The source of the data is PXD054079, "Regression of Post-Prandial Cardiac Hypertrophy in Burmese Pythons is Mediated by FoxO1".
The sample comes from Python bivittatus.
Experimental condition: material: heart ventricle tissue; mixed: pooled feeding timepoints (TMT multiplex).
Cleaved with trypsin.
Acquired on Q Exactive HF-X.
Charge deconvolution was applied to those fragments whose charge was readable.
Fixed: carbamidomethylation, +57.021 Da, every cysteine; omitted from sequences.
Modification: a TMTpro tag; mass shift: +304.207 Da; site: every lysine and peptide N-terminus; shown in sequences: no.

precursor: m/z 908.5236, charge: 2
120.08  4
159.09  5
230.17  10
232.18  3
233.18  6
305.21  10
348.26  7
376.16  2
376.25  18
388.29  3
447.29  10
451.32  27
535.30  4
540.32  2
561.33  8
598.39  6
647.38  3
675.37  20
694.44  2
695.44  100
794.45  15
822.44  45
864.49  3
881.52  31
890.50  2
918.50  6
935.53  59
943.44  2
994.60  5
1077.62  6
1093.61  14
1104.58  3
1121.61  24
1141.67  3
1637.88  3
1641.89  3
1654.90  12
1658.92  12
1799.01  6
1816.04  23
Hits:
  AANNFLWPFK: 99%
Mass error: -0.1 ppm
Cleavages seen: 9 of 9
Species: Python bivittatus
Observed mass: 1815.033 Da
Assignments:
immonium F 120.08
immonium W 159.09
tag ion 305.21
a1 348.26
NNF internal 376.16
b1 376.25
b2 447.29
y1 451.32
b3 561.33
y2 598.39
a4 647.38
b4 675.37
y3 695.44
a5 794.45
b5 822.44
y4-NH3 864.49
y4 881.52
b6-NH3 918.50
b6 935.53
y5 994.60
a7 1093.61
b7-NH3 1104.58
b7 1121.61
y6 1141.67
precursor 1816.04